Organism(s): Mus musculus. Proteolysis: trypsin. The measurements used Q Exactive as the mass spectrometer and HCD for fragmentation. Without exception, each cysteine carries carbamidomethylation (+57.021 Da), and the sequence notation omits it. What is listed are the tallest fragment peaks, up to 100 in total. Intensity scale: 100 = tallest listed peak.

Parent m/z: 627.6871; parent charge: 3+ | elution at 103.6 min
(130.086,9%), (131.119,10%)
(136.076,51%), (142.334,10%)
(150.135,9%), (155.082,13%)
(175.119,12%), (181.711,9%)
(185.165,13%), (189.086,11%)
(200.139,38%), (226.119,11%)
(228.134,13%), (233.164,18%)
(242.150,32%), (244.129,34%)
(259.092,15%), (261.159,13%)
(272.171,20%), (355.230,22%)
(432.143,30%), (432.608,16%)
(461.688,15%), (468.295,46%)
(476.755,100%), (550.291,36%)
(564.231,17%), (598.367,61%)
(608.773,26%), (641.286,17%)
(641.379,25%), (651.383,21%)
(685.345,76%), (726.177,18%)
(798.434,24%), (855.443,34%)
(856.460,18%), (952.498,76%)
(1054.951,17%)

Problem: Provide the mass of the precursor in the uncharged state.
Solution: With 1.00728 as the proton mass, (m/z − 1.00728) × 3 = 1880.039 Da.

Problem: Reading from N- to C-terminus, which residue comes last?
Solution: Arginine, i.e. R.

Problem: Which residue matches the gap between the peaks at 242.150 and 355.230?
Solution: The spacing comes out at 113.080. That corresponds to leucine or isoleucine (L/I), residue mass 113.084.

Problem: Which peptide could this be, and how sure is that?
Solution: LQILNSIFPGIGCPVPR
Posterior probability: 0.99

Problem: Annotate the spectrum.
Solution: 476.755 (y9(2+)), 952.498 (y9), 685.345 (y6), 468.295 (y4), 200.139 (LN-CO internal), 550.291 (y10(2+)), 855.443 (y8), 242.150 (b2), 798.434 (y7), 355.230 (b3), 651.383 (b6-H2O), 272.171 (y2), 233.164 (IF-CO internal), 228.134 (LN internal), 155.082 (PG internal), 261.159 (IF internal), 175.119 (y1)

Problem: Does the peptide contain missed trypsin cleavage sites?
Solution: No.

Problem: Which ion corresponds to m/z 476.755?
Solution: At m/z 476.755 the ion is y9(2+), which denotes the last 9 residues (PGIGCPVPR), charge 2+.

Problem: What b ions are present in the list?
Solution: b2 and b3.

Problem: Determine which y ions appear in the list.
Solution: y1, y2, y4, y6, y7, y8, y9 and y10.